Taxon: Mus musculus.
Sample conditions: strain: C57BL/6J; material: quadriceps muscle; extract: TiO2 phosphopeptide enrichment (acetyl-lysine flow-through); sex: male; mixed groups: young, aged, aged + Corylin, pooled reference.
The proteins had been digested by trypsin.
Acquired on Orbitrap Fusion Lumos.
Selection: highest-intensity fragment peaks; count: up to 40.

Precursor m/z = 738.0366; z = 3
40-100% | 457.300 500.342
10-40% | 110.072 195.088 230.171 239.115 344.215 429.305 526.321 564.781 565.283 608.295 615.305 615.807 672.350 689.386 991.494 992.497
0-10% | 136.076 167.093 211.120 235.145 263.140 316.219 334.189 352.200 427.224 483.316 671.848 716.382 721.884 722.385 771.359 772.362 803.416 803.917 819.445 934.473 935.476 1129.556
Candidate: (+229.16)-NIC(+47.98)YVITHGDAK(+229.16)DQE (0.90)
Modifications: a TMT 6/10/11-plex tag on the N-terminus, trioxidation on C3 and a TMT 6/10/11-plex tag on K12; Elemental formula: C88[13C]8H152N22[15N]2O33S; Monoisotopic mass: 2211.0883 Da; Mass error: -0.2 ppm; Matched intensity: 42%; Cleavages seen: 10 of 14; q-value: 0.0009; Measured neutral mass: 2211.088 Da; Order not fixed by the main ion series: A11-E15
Peak annotations: {"457.300": "b2", "344.215": "b1", "110.072": "immonium H", "564.781": "y8(2+)", "429.305": "a2", "991.494": "y7", "608.295": "b3", "230.171": "intact tag", "615.305": "y9(2+)", "819.445": "y5", "671.848": "y10(2+)", "352.200": "int. ITH", "771.359": "b4", "935.476": "y6 isotope", "334.189": "int. ITH-H2O", "934.473": "y6", "136.076": "immonium Y", "316.219": "a1"}